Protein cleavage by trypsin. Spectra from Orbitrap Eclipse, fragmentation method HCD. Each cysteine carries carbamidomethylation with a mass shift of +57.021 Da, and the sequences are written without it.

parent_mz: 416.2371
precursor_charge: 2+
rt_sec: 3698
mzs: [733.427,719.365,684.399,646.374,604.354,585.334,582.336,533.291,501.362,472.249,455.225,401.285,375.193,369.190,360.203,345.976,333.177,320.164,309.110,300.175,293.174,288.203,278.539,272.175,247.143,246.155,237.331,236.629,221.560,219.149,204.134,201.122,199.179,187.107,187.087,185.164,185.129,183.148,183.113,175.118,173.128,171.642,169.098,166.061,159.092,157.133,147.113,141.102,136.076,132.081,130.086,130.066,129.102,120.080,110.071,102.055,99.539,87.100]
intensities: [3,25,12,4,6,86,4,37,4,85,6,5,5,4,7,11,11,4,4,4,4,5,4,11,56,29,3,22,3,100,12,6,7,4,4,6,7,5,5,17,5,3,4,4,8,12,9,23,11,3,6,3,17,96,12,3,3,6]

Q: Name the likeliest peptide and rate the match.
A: FVLPEAR, probability 0.99

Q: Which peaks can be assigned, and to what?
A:
m/z 102.055: immonium E
m/z 120.080: immonium F
m/z 175.118: y1
m/z 219.149: a2
m/z 236.629: y4^2
m/z 246.155: y2
m/z 247.143: b2
m/z 293.174: y5^2
m/z 375.193: y3
m/z 455.225: y4-17
m/z 472.249: y4
m/z 585.334: y5
m/z 684.399: y6

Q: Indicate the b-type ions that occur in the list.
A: b2.

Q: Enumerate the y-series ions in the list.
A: y1, y2, y3, y4, y5 and y6.

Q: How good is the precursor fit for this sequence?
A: m/z calculated: 416.2398. Resulting error: -6.5 ppm.